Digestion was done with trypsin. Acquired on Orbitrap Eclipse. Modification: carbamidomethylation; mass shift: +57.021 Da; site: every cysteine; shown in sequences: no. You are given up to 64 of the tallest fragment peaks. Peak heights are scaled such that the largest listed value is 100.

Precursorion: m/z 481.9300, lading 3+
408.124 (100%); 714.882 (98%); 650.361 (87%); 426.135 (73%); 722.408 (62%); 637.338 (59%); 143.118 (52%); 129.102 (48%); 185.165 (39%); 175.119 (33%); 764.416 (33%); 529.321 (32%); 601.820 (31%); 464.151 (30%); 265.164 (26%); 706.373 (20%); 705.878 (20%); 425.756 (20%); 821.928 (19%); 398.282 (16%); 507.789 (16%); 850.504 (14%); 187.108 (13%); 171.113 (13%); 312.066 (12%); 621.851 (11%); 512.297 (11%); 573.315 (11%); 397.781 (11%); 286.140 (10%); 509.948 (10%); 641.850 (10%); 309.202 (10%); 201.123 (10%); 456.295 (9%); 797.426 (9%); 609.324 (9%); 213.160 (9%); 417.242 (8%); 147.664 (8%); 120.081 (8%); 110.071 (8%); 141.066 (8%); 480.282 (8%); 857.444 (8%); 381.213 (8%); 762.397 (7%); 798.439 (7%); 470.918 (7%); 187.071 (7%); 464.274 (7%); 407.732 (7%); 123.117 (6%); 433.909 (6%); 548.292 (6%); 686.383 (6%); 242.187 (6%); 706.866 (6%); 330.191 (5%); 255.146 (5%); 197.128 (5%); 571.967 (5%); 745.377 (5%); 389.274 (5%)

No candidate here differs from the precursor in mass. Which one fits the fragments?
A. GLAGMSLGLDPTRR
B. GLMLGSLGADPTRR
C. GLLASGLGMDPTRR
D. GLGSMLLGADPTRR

Best fit: A

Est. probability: 0.99
What each peak is: 143.118 a2+; 171.113 b2+; 175.119 y1+; 265.164 y4++; 286.140 internal GLD; 407.732 y7++; 464.274 y8++; 507.789 y9++; 512.297 y4-NH3+; 529.321 y4+; 573.315 y10++; 601.820 y11++; 637.338 y12++; 797.426 y7-NH3+